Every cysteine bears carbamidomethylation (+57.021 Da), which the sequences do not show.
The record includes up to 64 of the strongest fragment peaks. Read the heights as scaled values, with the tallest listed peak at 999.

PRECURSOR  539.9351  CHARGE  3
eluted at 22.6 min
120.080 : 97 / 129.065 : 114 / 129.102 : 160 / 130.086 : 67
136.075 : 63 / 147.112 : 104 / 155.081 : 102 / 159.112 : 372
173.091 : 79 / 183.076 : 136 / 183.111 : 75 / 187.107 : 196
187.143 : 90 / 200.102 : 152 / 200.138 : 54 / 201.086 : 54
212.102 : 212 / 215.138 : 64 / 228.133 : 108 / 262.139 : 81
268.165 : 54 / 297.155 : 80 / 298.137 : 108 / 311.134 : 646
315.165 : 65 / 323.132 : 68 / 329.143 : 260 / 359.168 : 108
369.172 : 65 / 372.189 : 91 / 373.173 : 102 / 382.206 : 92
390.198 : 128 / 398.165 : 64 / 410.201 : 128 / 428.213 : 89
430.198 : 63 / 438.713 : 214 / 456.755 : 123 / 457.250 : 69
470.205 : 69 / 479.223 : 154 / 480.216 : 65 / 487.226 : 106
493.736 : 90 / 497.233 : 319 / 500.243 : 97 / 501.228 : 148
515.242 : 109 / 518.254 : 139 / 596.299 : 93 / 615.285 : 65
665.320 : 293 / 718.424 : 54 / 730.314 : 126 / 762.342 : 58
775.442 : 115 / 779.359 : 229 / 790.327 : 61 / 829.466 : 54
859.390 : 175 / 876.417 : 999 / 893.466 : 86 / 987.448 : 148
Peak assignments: 147.112 = y1 +K | 262.139 = y2 +D | 390.198 = y3 +Q | 518.254 = y4 +Q | 665.320 = y5 +F | 779.359 = y6 +N | 876.417 = y7 +P | 438.713 = y7^2 | 201.086 = b2 +EA | 329.143 = b3 +Q | 428.213 = b4 +V | 515.242 = b5 +S | 129.102 = y1-18 | 130.086 = y1-17 | 372.189 = y3-18 | 373.173 = y3-17 | 500.243 = y4-18 | 501.228 = y4-17 | 762.342 = y6-17 | 859.390 = y7-17 | 430.198 = y7-17^2 | 987.448 = y8-17 | 493.736 = y8-18^2 | 183.076 = b2-18 | 311.134 = b3-18 | 410.201 = b4-18 | 497.233 = b5-18 | 596.299 = b6-18 | 173.091 = a2 | 159.112 = internal-VS-28 | 187.107 = internal-VS | 200.102 = internal-AQ | 200.138 = internal-QV-28 | 212.102 = internal-PN | 228.133 = internal-QV | 297.155 = internal-QVS-18 | 315.165 = internal-QVS | 359.168 = internal-PNF | 487.226 = internal-QPNF | 615.285 = internal-PNFQQ | 730.314 = internal-PNFQQD | 120.080 = imm. F
Top candidate: EAQVSVQPNFQQDK (confidence 99%)
Elemental formula: C69H108N20O25 | Calculated mass: 1616.7794 Da | Share of listed intensity explained: 80% | Backbone bonds with an ion: 11 of 13 | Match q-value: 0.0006 | Protein: Prostaglandin-H2 D-isomerase (PTGDS, P41222)

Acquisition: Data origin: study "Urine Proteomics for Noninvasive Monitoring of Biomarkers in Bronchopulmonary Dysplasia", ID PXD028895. Species of origin: Homo sapiens. The sample: material: urine; time: within 72 hours of birth; extract: MStern Blotting tryptic digest. The peptides come from proteins digested with trypsin. These are HCD spectra acquired on Q Exactive.